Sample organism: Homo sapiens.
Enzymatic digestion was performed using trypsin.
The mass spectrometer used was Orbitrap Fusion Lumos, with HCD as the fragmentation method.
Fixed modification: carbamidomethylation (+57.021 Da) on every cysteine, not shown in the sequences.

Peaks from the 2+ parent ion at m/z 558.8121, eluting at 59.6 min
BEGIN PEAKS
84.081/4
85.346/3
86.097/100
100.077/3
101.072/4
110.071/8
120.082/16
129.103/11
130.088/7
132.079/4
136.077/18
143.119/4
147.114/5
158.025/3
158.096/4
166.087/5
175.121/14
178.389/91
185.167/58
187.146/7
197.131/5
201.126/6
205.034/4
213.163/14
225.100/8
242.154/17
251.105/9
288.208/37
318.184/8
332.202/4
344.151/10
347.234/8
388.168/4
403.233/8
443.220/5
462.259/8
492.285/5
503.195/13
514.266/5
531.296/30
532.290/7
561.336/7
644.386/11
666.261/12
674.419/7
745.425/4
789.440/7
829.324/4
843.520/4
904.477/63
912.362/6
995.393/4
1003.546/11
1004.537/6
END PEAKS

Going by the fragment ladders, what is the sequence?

The precursor sits at m/z 558.8121 with charge 2+, so the neutral mass is 1115.610 Da.

Start at 19.018 (water plus a proton) and follow the y series from the C-terminus:
y1 147.114: +128.096 = K
y3 347.234: +200.120 = a gap that could be L/I + S, or T + V
y4 462.259: +115.025 = D
y5 561.336: +99.077 = V
y6 674.419: +113.083 = L/I
y7 789.440: +115.021 = D
y8 904.477: +115.037 = D
y9 1003.546: +99.069 = V
Taking the last y ion from MH+ leaves 113.07 = L/I

The b series goes from the N-terminus, and its starting value is a proton (1.007):
b2 213.163: +212.156 = a gap that could be L/I + V
b4 443.220: +230.057 = maybe D + D

Sequence with mass gaps: LVDDLVD(200.120 Da)K. Each L may be isoleucine.

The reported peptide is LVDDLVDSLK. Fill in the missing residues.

- SL: calculated 200.116, observed 200.120
Calculated mass 1115.607 Da; observed 1115.610 Da.

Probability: 0.99
Peaks accounted for:
- Imm-K-NH3, 84.081
- Imm-L/I, 86.097
- y1-H2O+, 129.103
- y1-NH3+, 130.088
- y1+, 147.114
- a2+, 185.167
- SL internal, 201.126
- b2+, 213.163
- DDL internal, 344.151
- y3+, 347.234
- b4+, 443.220
- y4+, 462.259
- y5+, 561.336
- y6+, 674.419
- y7+, 789.440
- y8+, 904.477
- y9+, 1003.546